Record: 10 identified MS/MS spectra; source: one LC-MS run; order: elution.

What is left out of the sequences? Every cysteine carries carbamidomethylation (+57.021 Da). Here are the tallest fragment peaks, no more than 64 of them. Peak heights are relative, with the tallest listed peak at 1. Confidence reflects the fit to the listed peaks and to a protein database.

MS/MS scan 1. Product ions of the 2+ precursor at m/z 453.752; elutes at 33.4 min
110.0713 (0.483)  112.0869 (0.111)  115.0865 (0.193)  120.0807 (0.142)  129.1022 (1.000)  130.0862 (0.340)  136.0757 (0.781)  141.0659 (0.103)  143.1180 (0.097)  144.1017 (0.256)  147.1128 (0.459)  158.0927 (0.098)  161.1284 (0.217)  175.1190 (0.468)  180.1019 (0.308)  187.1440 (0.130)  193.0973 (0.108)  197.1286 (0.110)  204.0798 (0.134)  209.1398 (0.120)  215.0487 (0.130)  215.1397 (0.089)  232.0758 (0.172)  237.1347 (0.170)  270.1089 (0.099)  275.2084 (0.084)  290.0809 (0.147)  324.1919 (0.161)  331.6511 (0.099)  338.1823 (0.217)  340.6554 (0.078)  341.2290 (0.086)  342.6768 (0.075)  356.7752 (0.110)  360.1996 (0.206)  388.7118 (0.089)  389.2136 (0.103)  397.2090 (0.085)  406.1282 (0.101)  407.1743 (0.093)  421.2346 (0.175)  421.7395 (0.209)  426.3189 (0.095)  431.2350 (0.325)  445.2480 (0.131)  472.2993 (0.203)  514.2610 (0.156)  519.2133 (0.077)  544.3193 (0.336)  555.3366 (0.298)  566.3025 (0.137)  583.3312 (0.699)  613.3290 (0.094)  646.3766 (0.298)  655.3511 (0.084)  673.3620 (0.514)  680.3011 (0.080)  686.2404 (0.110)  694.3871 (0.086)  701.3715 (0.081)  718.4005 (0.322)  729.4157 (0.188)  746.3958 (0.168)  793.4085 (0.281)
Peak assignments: {"y1": 147.11, "y2": 275.21, "y5": 646.38, "y6": 793.41, "y6^2": 397.21, "b4": 519.21, "y1-18": 129.10, "y1-17": 130.09, "y6-64": 729.42, "b2-64": 197.13}
First choice: IM[Oxidation]EELKK 0.90
Chemical formula: C39H71N9O13S | Neutral mass: 905.489 Da | Order not shown by the fragments: none

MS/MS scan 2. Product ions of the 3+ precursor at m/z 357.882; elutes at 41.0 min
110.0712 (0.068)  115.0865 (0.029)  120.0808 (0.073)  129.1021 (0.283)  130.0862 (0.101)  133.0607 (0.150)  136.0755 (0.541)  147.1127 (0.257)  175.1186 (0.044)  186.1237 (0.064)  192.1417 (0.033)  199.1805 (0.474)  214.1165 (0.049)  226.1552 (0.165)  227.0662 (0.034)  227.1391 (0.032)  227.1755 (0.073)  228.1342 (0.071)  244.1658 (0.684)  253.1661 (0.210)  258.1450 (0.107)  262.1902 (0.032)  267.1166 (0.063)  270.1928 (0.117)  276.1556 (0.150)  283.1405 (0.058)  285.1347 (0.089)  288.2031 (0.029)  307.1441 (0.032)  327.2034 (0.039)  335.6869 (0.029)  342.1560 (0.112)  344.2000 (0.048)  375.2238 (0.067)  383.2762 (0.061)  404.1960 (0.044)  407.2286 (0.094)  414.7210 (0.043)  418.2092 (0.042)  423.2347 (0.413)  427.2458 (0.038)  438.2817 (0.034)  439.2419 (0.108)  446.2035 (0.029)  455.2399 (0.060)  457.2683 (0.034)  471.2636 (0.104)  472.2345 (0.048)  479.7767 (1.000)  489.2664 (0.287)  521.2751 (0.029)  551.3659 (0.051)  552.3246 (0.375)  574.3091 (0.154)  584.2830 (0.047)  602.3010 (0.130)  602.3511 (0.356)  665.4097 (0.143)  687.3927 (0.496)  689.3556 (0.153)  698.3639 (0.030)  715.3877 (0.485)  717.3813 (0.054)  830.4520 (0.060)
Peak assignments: {"y1": 147.11, "y2": 244.17, "y3": 407.23, "y4": 521.28, "y6": 689.36, "y7^2": 423.23, "y8^2": 479.78, "b2": 227.18, "b3": 383.28, "b3^2": 192.14, "b5": 551.37, "b6": 665.41, "y1-18": 129.10, "y1-17": 130.09, "y2-18": 226.16, "y2-17": 227.14, "y7-17^2": 414.72, "y8-17^2": 471.26, "a2": 199.18, "int IR": 270.19, "int PAN": 283.14, "int IRPA": 438.28, "int RPAN": 439.24, "int PANY": 446.20, "imm. Y": 136.08}
First choice: LIRPANYPK 0.99
Chemical formula: C50H82N14O12 | Neutral mass: 1070.624 Da | Order not shown by the fragments: P4-A5

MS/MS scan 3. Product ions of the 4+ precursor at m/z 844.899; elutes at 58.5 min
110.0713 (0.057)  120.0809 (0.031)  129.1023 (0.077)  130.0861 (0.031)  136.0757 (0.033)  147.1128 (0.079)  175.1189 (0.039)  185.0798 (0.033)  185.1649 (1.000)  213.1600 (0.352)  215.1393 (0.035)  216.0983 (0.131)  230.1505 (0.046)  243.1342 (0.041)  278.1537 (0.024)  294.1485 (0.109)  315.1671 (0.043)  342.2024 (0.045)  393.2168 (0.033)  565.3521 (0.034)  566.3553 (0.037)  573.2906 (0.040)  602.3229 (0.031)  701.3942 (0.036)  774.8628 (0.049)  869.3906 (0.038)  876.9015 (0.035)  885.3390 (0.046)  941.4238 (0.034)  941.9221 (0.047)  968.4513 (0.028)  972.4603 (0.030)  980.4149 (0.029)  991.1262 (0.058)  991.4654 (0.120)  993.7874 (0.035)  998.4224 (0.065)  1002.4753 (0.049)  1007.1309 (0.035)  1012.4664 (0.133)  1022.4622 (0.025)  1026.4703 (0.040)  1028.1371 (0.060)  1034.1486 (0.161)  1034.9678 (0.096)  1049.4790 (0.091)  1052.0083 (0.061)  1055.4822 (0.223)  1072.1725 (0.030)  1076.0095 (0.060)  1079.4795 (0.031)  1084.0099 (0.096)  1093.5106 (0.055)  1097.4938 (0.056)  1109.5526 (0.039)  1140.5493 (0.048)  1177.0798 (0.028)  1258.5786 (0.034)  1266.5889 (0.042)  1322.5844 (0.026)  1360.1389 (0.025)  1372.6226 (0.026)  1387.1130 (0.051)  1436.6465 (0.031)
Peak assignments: {"y1": 147.11, "y2": 294.15, "y3": 393.22, "y9^2": 573.29, "y14^2": 876.90, "y15^2": 941.42, "y18^2": 1084.01, "y19^2": 1140.55, "y21^2": 1266.59, "y26^3": 1012.47, "y27^3": 1055.48, "b2": 213.16, "b3": 342.20, "b10": 1097.49, "y1-18": 129.10, "y1-17": 130.09, "y2-64": 230.15, "y18-64^2": 1052.01, "b10-18": 1079.48, "a2": 185.16, "int IE-28": 215.14, "int IE": 243.13, "imm. H": 110.07, "imm. Y": 136.08, "y15^2 13C": 941.92}
First choice: VIEGMESVDHIVSVESNYQDRPNQEQVM[Oxidation]K 0.90
Chemical formula: C141H226N40O52S2 | Neutral mass: 3375.567 Da | Order not shown by the fragments: V1-I2, G4-V8, D9-H10, V12-V14, S16-D20, R21-Q26

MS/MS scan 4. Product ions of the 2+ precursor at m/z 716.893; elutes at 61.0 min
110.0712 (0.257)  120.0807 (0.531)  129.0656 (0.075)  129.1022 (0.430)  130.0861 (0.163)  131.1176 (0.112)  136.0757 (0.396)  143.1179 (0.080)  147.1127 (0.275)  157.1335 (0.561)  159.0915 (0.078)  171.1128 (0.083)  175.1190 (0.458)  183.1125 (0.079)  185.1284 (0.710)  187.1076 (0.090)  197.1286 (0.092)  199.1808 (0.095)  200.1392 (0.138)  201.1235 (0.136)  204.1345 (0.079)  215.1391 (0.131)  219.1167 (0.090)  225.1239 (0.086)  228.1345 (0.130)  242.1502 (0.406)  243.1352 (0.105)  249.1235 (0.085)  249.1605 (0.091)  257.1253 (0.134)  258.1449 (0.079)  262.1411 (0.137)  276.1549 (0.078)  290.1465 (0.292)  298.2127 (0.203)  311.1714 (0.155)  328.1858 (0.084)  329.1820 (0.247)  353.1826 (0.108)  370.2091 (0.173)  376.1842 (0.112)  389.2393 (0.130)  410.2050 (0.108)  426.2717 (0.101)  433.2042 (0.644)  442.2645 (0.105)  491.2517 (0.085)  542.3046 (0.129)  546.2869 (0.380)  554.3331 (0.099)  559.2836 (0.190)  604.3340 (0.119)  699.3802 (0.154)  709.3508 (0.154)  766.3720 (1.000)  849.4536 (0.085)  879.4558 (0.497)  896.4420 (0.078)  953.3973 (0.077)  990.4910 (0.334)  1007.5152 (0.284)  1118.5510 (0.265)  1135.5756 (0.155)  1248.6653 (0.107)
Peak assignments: {"y1": 147.11, "y2": 262.14, "y3": 376.18, "y4": 433.20, "y5": 546.29, "y6": 709.35, "y7": 766.37, "y8": 879.46, "y9": 1007.52, "y10": 1135.58, "y11": 1248.67, "b2": 185.13, "b3": 298.21, "b4": 426.27, "b5": 554.33, "y1-18": 129.10, "y1-17": 130.09, "y9-17": 990.49, "y10-17": 1118.55, "y10-18^2": 559.28, "a2": 157.13, "int IG-28": 143.12, "int IG": 171.11, "int LQ": 242.15, "int QQ": 257.13, "int LQQ": 370.21, "imm. Y": 136.08}
First choice: ALLQQIGYIGNDK 0.99
Chemical formula: C64H105N17O20 | Neutral mass: 1431.771 Da | Order not shown by the fragments: A1-L2

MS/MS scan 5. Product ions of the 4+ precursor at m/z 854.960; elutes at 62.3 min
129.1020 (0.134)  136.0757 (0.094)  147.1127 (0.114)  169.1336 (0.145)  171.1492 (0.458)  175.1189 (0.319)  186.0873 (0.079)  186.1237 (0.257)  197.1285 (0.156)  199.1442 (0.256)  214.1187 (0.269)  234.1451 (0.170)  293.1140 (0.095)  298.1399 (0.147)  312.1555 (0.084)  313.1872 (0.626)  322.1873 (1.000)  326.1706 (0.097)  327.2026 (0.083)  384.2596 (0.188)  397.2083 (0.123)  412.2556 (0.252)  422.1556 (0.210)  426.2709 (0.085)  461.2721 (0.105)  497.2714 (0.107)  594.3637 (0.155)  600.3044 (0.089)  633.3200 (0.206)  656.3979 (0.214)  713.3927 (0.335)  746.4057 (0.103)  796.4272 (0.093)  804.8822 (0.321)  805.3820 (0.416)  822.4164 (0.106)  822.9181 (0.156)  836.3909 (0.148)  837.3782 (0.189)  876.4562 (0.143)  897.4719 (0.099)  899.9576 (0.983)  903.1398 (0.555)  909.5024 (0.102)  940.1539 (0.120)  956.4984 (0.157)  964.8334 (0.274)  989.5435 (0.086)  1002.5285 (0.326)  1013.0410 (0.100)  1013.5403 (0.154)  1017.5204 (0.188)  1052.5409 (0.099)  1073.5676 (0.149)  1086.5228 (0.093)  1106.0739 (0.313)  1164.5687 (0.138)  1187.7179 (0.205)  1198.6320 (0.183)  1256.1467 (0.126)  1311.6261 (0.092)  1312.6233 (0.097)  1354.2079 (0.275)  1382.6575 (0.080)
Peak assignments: {"y1": 175.12, "y7": 713.39, "y17^2": 899.96, "y17^3": 600.30, "y18^2": 956.50, "y19^2": 1013.04, "y21^2": 1106.07, "y23^2": 1198.63, "y24^2": 1256.15, "y26^2": 1354.21, "y26^3": 903.14, "y28^3": 964.83, "y29^3": 1002.53, "y31^3": 1073.57, "b2": 199.14, "b3": 313.19, "b4": 412.26, "a2": 171.15, "a4": 384.26, "int PV-28": 169.13, "int GQ": 186.09, "int GK": 186.12, "int PV": 197.13, "int VN": 214.12, "int PVD": 312.16, "int NVL": 327.20, "int VNVL": 426.27, "int PVDGK": 497.27, "imm. Y": 136.08, "y19^2 13C": 1013.54}
First choice: VVNVLGQPVDGKGEIIPAGYRPIESDAPGVVDR 0.90
Chemical formula: C151H246N42O48 | Neutral mass: 3415.811 Da | Order not shown by the fragments: G6-Q7, P8-V9, G11-K12, G13-E14, P17-D26, A27-D32

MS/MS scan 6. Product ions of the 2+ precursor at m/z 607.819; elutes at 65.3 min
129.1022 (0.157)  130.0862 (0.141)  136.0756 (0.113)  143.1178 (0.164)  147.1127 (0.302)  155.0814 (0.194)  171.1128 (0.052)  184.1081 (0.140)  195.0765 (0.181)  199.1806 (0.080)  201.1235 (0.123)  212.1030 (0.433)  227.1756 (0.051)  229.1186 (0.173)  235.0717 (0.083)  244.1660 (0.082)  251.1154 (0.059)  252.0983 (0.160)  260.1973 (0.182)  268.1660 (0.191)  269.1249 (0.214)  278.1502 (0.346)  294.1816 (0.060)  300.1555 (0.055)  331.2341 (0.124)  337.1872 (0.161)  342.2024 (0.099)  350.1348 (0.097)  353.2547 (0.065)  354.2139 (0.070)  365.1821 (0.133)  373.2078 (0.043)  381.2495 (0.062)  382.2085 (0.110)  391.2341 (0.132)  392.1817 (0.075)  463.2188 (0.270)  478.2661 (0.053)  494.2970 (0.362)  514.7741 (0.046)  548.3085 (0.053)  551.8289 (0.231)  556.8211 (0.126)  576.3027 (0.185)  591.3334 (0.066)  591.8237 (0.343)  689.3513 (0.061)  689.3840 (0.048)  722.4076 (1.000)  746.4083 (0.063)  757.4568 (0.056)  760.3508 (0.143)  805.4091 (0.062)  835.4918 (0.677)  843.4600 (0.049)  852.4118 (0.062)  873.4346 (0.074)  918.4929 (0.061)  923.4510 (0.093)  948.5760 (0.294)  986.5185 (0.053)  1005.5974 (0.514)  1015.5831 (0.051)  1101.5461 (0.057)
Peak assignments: {"y1": 147.11, "y2": 294.18, "y6": 760.35, "y7": 873.43, "y8": 986.52, "y9": 1101.55, "b2": 229.12, "b3": 342.20, "y1-18": 129.10, "y1-17": 130.09, "a2": 201.12, "imm. Y": 136.08}
First choice: IDLLSSYEFK 0.90
Chemical formula: C57H87N11O18 | Neutral mass: 1213.623 Da | Order not shown by the fragments: S5-E8

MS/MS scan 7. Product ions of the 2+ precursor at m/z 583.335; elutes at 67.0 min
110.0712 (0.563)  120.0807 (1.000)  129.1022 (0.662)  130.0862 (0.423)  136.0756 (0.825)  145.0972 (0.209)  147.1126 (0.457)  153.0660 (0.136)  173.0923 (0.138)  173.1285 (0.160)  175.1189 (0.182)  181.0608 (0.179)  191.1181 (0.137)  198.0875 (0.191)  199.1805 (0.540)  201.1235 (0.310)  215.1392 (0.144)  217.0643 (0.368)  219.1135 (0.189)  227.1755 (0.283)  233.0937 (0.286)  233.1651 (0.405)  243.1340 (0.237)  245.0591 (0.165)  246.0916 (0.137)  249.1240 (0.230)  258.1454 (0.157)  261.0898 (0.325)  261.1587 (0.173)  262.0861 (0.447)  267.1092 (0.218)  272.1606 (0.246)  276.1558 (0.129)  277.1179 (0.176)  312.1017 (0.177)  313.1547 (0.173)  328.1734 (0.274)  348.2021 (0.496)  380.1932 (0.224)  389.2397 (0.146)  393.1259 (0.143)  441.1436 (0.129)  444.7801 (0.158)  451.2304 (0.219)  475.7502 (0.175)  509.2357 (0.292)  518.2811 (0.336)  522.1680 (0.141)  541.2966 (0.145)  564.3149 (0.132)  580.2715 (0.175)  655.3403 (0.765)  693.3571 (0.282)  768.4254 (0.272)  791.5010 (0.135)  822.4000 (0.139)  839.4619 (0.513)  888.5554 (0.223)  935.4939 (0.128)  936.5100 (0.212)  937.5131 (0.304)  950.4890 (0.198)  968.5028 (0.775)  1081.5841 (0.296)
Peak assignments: {"y1": 147.11, "y7": 791.50, "y8": 888.56, "y8^2": 444.78, "y1-18": 129.10, "y1-17": 130.09, "b2-17": 261.09, "imm. F": 120.08, "imm. Y": 136.08}
First choice: YNPSIILAFK 0.90
Chemical formula: C57H88N12O14 | Neutral mass: 1164.655 Da | Order not shown by the fragments: Y1-N2, S4-F9
Looks chimeric with: M[Oxidation]NMEFIEAIHELEK [z=3] - b2 262.09, y2 276.16, y3 389.24, b3 393.13, y4 518.28, b4 522.17, y5 655.34, y6 768.43, y7 839.46, y8 968.50, y9 1081.58

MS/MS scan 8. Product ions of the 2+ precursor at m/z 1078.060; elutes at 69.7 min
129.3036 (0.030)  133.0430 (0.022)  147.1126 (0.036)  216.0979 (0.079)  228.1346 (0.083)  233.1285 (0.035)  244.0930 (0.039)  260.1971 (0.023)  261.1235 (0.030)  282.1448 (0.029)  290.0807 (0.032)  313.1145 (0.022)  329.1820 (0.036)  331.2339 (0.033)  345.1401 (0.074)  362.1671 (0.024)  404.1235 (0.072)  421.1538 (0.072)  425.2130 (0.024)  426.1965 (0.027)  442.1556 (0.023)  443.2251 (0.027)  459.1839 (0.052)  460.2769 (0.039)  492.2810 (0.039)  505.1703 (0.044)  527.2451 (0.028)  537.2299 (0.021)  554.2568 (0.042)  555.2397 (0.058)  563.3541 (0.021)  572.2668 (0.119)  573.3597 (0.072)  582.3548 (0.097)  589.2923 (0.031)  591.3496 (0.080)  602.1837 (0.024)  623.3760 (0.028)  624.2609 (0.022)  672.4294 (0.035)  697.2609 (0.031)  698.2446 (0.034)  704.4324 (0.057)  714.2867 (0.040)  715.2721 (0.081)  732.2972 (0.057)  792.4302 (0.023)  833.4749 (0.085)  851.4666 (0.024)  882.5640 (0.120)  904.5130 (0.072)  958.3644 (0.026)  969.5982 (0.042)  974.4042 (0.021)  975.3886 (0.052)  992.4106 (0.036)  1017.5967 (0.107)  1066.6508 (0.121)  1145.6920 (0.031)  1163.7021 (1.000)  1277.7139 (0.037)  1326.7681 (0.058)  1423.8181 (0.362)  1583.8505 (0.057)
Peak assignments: {"y1": 147.11, "y2": 260.20, "y3": 331.23, "y4": 460.28, "y5": 573.36, "y6": 672.43, "y8": 882.56, "y9": 969.60, "y10": 1066.65, "y11": 1163.70, "y11^2": 582.35, "y12": 1326.77, "y13": 1423.82, "y14": 1583.85, "y14^2": 792.43, "b2": 228.13, "b3": 329.18, "b4": 443.23, "b5": 572.27, "b6": 732.30, "b8": 992.41, "y11-18": 1145.69, "b4-18": 425.21, "b4-17": 426.20, "b5-18": 554.26, "b5-17": 555.24, "b6-18": 714.29, "b6-17": 715.27, "b8-18": 974.40, "b8-17": 975.39, "int NT": 216.10, "int PY-28": 233.13, "int NE": 244.09, "int PY": 261.12, "int PPS": 282.14, "int EC": 290.08, "int TNE": 345.14, "int NEC": 404.12, "int CPY": 421.15, "int NTNE": 459.18, "int PPSPL": 492.28, "int TNEC": 505.17, "int PPSPLV": 591.35, "int PLVLEA": 623.38, "imm. C(cam)": 133.04}
First choice: LNTNECPYPPSPLVLEAIK 0.99
Chemical formula: C97H155N23O30S | Neutral mass: 2154.105 Da | Order not shown by the fragments: L1-N2, P12-L13

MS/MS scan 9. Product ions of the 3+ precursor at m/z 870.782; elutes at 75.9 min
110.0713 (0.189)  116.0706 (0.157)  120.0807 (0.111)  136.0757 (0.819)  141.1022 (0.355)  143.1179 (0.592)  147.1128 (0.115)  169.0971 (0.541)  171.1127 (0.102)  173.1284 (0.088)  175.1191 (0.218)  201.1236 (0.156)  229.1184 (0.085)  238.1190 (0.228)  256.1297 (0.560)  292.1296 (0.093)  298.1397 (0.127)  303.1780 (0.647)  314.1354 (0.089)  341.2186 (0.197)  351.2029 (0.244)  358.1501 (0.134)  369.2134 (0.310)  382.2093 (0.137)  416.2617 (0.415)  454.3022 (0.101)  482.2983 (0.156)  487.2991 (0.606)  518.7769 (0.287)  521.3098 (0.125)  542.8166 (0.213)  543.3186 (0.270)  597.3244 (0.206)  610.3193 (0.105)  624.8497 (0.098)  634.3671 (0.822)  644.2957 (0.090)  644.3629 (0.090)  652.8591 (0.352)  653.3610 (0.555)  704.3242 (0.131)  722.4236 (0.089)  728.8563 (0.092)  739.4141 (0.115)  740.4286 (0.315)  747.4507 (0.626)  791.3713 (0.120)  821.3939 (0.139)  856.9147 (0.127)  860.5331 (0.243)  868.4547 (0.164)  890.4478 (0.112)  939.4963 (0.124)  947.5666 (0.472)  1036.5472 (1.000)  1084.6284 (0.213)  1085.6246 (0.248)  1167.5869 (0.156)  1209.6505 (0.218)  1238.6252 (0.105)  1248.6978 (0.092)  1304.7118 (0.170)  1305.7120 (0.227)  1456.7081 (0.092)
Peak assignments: {"y1": 147.11, "y4": 521.31, "y6": 739.41, "y7": 868.45, "y8": 939.50, "y9": 1036.55, "y9^2": 518.78, "y10": 1167.59, "y11": 1238.63, "b8": 740.43, "b13": 1209.65, "b5-18": 382.21, "b7-17": 610.32, "b8-18": 722.42, "int GYA": 292.13, "int PAE": 298.14, "int PDT": 314.14, "int INI": 341.22, "imm. F": 120.08, "imm. Y": 136.08}
First choice: AGATVINIPDTVGYAMPAEFAQFVK 0.90
Chemical formula: C120H184N28O35S | Neutral mass: 2609.324 Da | Order not shown by the fragments: A1-I8, P9-G13, F20-A21, Q22-V24

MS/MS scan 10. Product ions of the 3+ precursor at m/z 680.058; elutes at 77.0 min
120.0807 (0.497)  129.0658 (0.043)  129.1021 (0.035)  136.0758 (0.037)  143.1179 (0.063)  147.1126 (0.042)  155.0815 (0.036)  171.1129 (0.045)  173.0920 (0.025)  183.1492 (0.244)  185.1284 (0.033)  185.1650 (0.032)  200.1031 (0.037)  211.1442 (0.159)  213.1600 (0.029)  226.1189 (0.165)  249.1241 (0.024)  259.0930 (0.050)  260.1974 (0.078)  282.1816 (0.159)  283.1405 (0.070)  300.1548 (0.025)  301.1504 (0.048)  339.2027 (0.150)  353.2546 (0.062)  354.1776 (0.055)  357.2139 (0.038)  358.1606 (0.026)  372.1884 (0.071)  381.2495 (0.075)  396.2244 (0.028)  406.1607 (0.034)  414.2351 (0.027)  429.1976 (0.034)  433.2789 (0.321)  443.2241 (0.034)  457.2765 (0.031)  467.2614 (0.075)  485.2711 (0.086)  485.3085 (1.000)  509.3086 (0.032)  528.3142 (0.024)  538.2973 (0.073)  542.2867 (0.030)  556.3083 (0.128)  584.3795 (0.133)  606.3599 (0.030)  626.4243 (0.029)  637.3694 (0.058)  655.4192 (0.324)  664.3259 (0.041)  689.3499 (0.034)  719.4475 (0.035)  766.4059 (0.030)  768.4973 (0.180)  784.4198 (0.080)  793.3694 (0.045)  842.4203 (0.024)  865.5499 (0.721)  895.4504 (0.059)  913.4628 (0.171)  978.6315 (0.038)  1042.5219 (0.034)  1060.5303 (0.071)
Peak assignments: {"y1": 147.11, "y2": 260.20, "y4": 485.31, "y5": 584.38, "y6": 655.42, "y7": 768.50, "y8": 865.55, "y8^2": 433.28, "y9": 978.63, "b2": 129.07, "b3": 200.10, "b4": 301.15, "b5": 372.19, "b6": 485.27, "b7": 556.31, "b9": 784.42, "b10": 913.46, "b11": 1060.53, "y1-18": 129.10, "b4-18": 283.14, "b5-18": 354.18, "b6-18": 467.26, "b7-18": 538.30, "b8-18": 637.37, "b9-18": 766.41, "b10-18": 895.45, "b11-18": 1042.52, "a6": 457.28, "a7": 528.31, "int AV-28": 143.12, "int AT-18": 155.08, "int AV": 171.11, "int AT": 173.09, "int LP-28": 183.15, "int AL": 185.13, "int LP": 211.14, "int PQ": 226.12, "int EE": 259.09, "int PLA": 282.18, "int AVE": 300.15, "int PQL": 339.20, "int ATAL": 357.21, "int VEE": 358.16, "int PLAV": 381.25, "int AVPQ": 396.22, "int EEF": 406.16, "int AVEE": 429.20, "int PLAVPQ": 606.36, "imm. F": 120.08}
First choice: AGATALAVEEFLPLAVPQLK 0.99
Chemical formula: C95H156N22O27 | Neutral mass: 2037.152 Da | Order not shown by the fragments: A1-G2, V8-E9, P17-Q18

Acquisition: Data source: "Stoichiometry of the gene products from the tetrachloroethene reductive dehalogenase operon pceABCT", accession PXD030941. This one is from Dehalobacter restrictus. Proteins were subjected to digestion with trypsin. The instrument in this experiment was Orbitrap Exploris 480; ions were fragmented by HCD.